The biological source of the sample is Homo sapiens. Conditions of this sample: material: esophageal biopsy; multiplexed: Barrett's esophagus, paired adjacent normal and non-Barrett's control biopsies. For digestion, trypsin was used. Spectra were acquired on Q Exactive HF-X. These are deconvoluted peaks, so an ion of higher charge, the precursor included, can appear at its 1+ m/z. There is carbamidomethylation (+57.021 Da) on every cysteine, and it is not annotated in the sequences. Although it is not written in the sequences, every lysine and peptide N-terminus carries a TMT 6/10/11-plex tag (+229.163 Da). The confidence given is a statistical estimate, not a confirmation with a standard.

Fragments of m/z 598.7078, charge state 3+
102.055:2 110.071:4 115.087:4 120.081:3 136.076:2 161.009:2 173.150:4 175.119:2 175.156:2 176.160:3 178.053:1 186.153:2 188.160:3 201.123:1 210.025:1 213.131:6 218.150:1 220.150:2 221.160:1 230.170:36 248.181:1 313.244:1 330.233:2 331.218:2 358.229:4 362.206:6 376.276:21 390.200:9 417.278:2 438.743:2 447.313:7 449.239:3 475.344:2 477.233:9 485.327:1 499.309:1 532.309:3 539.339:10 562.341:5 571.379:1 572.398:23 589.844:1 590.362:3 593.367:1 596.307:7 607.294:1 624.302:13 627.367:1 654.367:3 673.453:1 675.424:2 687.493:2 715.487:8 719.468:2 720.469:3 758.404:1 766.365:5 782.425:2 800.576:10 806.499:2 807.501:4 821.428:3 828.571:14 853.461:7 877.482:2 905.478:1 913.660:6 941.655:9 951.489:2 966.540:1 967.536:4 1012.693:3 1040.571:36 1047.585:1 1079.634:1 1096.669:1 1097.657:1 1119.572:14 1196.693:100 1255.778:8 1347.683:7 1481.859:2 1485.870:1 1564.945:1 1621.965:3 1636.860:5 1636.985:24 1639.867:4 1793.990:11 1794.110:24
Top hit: QKLIAQDYK
Estimated probability: 99%
Monoisotopic mass: 1793.1020 Da
Share of listed intensity explained: 31%
Backbone bonds with an ion: 8 of 8
Taxon: Homo sapiens
Observed mass: 1793.102 Da
Order not fixed by the main ion series: none
Annotated peaks:
136.076 → immonium Y
230.170 → cleaved tag
330.233 → a1
358.229 → b1
376.276 → y1
539.339 → y2
654.367 → y3
687.493 → a2
715.487 → b2
782.425 → y4
800.576 → a3
828.571 → b3
853.461 → y5
913.660 → a4
941.655 → b4
966.540 → y6
1012.693 → b5
1079.634 → y7
1255.778 → b7
1794.110 → precursor